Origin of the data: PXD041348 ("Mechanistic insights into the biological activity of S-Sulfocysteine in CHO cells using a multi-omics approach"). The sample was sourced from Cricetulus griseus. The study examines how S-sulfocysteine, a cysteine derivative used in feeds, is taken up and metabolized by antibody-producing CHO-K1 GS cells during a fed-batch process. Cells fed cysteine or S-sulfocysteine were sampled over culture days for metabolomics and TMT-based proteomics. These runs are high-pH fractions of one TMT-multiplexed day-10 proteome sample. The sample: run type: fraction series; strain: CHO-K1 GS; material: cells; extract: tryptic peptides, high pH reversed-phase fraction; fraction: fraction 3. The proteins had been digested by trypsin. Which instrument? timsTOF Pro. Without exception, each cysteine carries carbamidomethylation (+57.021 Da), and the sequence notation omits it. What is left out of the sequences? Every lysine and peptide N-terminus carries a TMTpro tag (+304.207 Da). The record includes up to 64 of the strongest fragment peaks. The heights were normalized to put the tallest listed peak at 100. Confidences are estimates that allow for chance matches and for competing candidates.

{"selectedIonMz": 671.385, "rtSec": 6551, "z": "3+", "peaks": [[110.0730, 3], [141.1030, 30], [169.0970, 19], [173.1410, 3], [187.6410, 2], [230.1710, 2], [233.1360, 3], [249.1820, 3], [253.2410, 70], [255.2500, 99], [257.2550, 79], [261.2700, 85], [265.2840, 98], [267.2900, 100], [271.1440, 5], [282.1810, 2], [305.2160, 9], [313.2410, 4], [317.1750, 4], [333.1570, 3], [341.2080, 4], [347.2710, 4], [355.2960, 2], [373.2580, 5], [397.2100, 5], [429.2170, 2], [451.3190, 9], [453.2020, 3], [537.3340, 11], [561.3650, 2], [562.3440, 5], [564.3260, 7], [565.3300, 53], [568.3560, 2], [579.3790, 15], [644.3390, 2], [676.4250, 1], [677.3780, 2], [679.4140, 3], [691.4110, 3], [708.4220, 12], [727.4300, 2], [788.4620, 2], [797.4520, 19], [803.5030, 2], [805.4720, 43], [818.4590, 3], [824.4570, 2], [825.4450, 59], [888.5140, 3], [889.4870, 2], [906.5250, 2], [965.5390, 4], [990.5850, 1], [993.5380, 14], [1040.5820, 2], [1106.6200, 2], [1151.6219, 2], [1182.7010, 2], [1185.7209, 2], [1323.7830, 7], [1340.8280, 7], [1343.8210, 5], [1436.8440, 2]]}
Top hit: PYPYPALTPEQK
Conf.: secure, 99%
Modified residues: only the fixed ones
Calculated mass: 2011.1276 Da
Share of listed intensity explained: 27%
Cleavages seen: 8 of 11
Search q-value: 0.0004
Species: Cricetulus griseus
Stretches of unproven order: P1-Y2, P3-Y4, P5-A6
Assigned peaks: 282.1810 (internal PAL); 305.2160 (tag ion); 451.3190 (y1); 537.3340 (a2); 561.3650 (y2-H2O); 565.3300 (b2); 579.3790 (y2); 708.4220 (y3); 797.4520 (a4); 805.4720 (y4); 825.4450 (b4); 888.5140 (y5-H2O); 889.4870 (y5-NH3); 906.5250 (y5); 965.5390 (a6); 993.5380 (b6); 1106.6200 (b7)